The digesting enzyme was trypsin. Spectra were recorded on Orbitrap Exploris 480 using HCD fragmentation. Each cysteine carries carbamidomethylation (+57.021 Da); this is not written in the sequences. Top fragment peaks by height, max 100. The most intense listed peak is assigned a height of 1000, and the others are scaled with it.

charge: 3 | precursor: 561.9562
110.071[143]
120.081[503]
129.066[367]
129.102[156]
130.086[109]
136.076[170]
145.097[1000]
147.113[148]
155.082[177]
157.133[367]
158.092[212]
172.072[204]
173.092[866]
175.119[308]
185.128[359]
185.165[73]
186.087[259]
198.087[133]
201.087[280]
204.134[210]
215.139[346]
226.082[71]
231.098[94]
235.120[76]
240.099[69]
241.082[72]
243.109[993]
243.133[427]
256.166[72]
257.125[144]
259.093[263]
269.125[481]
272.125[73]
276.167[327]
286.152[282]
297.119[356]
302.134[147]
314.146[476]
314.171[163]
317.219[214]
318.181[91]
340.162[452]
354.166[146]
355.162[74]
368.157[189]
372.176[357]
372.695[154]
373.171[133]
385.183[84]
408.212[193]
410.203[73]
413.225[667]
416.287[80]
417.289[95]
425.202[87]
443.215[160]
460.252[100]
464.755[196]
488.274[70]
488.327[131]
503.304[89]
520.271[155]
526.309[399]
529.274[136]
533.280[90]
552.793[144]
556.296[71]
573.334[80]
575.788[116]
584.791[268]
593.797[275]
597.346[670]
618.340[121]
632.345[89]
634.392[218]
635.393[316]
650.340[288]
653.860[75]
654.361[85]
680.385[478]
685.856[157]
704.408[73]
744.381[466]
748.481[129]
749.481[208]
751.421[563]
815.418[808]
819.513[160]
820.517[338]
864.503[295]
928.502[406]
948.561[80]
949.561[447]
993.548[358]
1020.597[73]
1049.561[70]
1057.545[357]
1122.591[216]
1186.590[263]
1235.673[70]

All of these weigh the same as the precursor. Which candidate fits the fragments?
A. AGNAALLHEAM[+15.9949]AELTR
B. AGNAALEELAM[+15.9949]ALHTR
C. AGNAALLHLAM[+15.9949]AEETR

AGNAALEELAM[+15.9949]ALHTR (B). Matched b and y ions stand at 10 for A, 21 for B and 10 for C.

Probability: 99%
Annotated peaks: H immonium = 110.071, b2 = 129.066, y1-NH3 = 158.092, y1 = 175.119, b3-NH3 = 226.082, b3 = 243.109, int(AAL) = 256.166, int(NAA) = 257.125, y2 = 276.167, a4 = 286.152, b4-NH3 = 297.119, b4 = 314.146, int(ALE) = 314.171, int(LEE-H2O) = 354.166, b5-NH3 = 368.157, int(LEE) = 372.176, y6²⁺ = 372.695, b5 = 385.183, y7²⁺ = 408.212, y3 = 413.225, int(ALEE) = 443.215, y8²⁺ = 464.755, y9-H2O²⁺ = 520.271, y4 = 526.309, y9²⁺ = 529.274, y10-H2O²⁺ = 584.791, y10²⁺ = 593.797, y5 = 597.346, y11-CH4SO²⁺ = 618.340, y11²⁺ = 650.340, y12-CH4SO²⁺ = 653.860, y12-CH4SO²⁺ iso1 = 654.361, y6-CH4SO = 680.385, y12²⁺ = 685.856, y6 = 744.381, y7-CH4SO = 751.421, y7 = 815.418, y8-CH4SO = 864.503, y8 = 928.502, y9-CH4SO = 993.548, y9 = 1057.545, y10-CH4SO = 1122.591, y10 = 1186.590, y11-CH4SO = 1235.673